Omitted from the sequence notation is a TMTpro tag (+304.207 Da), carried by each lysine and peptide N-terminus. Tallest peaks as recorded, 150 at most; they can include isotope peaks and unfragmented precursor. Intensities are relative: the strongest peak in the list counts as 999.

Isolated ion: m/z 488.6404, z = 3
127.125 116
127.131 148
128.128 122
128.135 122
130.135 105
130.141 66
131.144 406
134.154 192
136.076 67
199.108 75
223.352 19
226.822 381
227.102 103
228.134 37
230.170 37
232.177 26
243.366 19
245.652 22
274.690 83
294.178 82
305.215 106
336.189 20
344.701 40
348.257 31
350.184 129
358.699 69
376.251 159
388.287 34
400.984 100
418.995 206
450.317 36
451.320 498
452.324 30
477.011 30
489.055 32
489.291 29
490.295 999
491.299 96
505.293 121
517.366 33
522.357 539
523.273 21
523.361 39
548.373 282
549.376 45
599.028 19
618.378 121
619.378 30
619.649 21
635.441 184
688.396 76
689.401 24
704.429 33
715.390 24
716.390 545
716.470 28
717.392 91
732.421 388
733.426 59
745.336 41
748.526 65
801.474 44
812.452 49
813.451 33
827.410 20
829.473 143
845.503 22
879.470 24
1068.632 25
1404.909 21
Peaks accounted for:
ion	m/z
tag reporter	127.13
tag reporter	127.13
tag reporter	128.13
tag reporter	128.14
tag reporter	130.14
tag reporter	130.14
tag reporter	131.14
tag reporter	134.15
internal-PE-CO	199.11
internal-PE	227.10
whole tag	305.22
a1	348.26
b1	376.25
y1	451.32
y1 iso1	452.32
b2	490.30
b2 iso1	491.30
y2	522.36
y2 iso1	523.36
y3	635.44
a4	688.40
a4 iso1	689.40
b4	716.39
b4 iso1	717.39
y4	748.53
a5	801.47
b5-NH3	812.45
b5-NH3 iso1	813.45
b5	829.47
Candidate: ANPELLAK, 0.99
Chemical formula: C54[13C]14H116N12[15N]4O18 | Monoisotopic mass: 1462.9005 Da | Intensity explained: 64% | Backbone bonds with an ion: 6 of 7 | Order not fixed by the main ion series: P3-E4

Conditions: enzyme=trypsin. What were the spectra measured on? Orbitrap Fusion Lumos.